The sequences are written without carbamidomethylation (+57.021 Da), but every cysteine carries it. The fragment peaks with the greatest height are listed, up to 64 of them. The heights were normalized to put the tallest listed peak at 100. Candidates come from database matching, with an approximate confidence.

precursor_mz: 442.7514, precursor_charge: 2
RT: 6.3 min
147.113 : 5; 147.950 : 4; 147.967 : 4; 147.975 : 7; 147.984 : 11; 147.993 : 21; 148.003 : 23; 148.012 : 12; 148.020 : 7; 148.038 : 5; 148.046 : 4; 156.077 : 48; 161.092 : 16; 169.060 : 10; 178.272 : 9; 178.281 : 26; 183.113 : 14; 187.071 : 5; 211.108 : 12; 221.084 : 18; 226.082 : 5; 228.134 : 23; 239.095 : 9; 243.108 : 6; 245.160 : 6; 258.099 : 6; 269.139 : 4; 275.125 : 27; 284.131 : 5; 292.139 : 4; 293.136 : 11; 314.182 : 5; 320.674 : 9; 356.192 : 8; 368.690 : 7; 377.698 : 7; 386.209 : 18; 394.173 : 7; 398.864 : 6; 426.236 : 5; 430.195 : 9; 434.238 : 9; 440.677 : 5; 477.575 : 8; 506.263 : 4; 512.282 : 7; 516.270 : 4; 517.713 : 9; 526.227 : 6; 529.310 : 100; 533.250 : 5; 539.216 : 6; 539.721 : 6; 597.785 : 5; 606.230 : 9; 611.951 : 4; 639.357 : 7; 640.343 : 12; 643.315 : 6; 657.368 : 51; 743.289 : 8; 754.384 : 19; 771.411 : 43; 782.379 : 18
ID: LNQPREK
Conf.: good
Other contenders: n/a
PTMs: none | Chemical formula: C37H65N13O12 | Monoisotopic mass: 883.4876 Da | Mass error: +0.8 ppm | Bonds covered: 4 of 6 | Neutral mass: 883.488 Da
Ions assigned: 147.113 -> y1 | 529.310 -> y4 | 657.368 -> y5 | 771.411 -> y6 | 386.209 -> y6(2+) | 228.134 -> b2 | 356.192 -> b3 | 512.282 -> y4-NH3 | 639.357 -> y5-H2O | 640.343 -> y5-NH3 | 320.674 -> y5-NH3(2+) | 754.384 -> y6-NH3 | 377.698 -> y6-NH3(2+) | 211.108 -> b2-NH3 | 434.238 -> p-NH3(2+) | 243.108 -> int. NQ

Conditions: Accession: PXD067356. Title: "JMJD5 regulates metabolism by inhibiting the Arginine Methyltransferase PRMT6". Species in the dataset: Homo sapiens and Mus musculus. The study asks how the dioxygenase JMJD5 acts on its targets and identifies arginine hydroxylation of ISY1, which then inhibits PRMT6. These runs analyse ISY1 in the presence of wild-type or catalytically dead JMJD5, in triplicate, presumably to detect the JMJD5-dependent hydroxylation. Experimental condition: genotype: JMJD5 wild type. The proteins underwent trypsin digestion. Recorded with HCD fragmentation (instrument: Orbitrap Fusion Lumos).